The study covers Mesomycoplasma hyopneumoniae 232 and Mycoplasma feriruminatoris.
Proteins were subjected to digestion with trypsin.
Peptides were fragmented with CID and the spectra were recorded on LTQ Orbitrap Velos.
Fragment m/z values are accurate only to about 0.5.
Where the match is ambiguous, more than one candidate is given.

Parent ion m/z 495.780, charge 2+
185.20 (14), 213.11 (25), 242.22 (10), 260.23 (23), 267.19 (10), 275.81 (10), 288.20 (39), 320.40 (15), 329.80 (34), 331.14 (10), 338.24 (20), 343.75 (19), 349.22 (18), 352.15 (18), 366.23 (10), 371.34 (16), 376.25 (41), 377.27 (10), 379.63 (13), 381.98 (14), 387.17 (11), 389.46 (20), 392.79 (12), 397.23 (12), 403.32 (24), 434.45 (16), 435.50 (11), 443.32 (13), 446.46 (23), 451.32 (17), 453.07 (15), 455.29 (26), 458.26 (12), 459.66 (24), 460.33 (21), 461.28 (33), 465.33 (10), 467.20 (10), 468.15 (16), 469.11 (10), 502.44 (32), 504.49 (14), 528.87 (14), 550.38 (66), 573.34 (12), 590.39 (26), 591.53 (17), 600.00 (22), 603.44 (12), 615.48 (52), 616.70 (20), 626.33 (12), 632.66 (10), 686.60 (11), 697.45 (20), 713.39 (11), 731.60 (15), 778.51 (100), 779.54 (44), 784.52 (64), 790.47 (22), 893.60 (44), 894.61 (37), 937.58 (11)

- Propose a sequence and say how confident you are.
  PDYIIELK [very strong]

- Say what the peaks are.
  778.51: y6
615.48: y5
779.54: y6 M+1
893.60: y7
376.25: b3
502.44: y4
213.11: b2
260.23: y2
389.46: y3
371.34: y3-H2O
185.20: a2
713.39: b6-H2O
242.22: y2-H2O
377.27: b3 M+1

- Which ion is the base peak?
  m/z 778.51 = y6; the last 6 residues (YIIELK), charge 1+.